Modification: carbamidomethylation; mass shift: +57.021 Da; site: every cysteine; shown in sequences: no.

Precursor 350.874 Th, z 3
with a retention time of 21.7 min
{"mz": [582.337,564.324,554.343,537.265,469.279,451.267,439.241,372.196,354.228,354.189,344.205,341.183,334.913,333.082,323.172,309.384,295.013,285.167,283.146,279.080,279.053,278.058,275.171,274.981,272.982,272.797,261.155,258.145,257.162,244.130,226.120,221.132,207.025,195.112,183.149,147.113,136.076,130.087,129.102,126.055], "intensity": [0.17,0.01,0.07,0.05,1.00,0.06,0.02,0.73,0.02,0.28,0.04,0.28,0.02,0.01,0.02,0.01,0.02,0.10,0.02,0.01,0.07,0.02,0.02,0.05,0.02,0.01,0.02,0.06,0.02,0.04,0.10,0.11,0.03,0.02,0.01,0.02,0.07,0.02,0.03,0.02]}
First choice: RQSPLPPQK
Conf.: 0.99
Modified residues: none
Molecular formula: C46H79N15O13
Calculated monoisotopic mass: 1049.5982 Da
Matched intensity: 75%
Backbone bonds with an ion: 5 of 8
Taxon: Homo sapiens
Neutral mass: 1049.600 Da
Fragment matches: 129.10 y1-H2O, 130.09 y1-NH3, 147.11 y1, 195.11 internal PP, 226.12 internal PQ, 257.16 y2-H2O, 258.15 y2-NH3, 275.17 y2, 285.17 b2, 323.17 internal PPQ, 344.21 a3, 354.19 b3-H2O, 372.20 b3, 439.24 y8-NH3++, 451.27 y4-H2O, 469.28 y4, 554.34 a5, 564.32 b5-H2O, 582.34 b5

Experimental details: Derived from Homo sapiens. Protease: trypsin. MS/MS fragmentation: HCD.